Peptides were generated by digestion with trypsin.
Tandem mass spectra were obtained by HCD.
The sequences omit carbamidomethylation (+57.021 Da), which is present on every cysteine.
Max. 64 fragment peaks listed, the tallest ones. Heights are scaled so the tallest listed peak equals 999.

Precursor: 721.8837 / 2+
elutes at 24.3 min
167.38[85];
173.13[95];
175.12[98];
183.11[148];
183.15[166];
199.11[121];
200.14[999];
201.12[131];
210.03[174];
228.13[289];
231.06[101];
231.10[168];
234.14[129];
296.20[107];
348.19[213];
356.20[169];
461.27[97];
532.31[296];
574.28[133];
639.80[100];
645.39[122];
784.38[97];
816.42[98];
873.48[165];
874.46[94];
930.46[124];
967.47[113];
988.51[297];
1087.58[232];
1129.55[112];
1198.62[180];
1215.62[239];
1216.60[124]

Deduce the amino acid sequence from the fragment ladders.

For the precursor at m/z 721.8837 in charge state 2+, the neutral mass is 1441.753 Da.

The y ladder begins at 19.018 (water plus a proton) and is read from the C-terminus:
y2 234.14: +215.12 = maybe K + S; order not shown
y3 348.19: +114.05 = N
y4 461.27: +113.08 = L/I
y5 532.31: +71.04 = A
y6 645.39: +113.08 = L/I
y8 873.48: +228.09 = maybe M + P, or N + N; order not shown
y9 988.51: +115.03 = D
y10 1087.58: +99.07 = V
y11 1215.62: +128.04 = Q
Going from the last y ion to the whole peptide (MH+): 227.14 = maybe A + R, or L/I + N, or Q + V; order not shown

b series | from N-terminus | start H+ (1.007):
b2 228.13: +227.12 = maybe A + R, or L/I + N, or Q + V; order not shown
b3 356.20: +128.07 = Q

Putting the steps together: {227.12}QVD{228.09}LALN{215.12}. This is not a full sequence. I and L are not distinguished.

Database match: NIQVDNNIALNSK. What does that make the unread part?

227.12: NI, 227.127 by calculation
228.09: NN, 228.086 by calculation
215.12: SK, 215.127 by calculation
Calculated mass 1441.753 Da; observed 1441.753 Da.

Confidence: confident, 99%
Fragment annotation:
m/z 200.14: a2
m/z 228.13: b2
m/z 234.14: y2
m/z 348.19: y3
m/z 356.20: b3
m/z 461.27: y4
m/z 532.31: y5
m/z 645.39: y6
m/z 873.48: y8
m/z 988.51: y9
m/z 1087.58: y10
m/z 1198.62: y11-NH3
m/z 1215.62: y11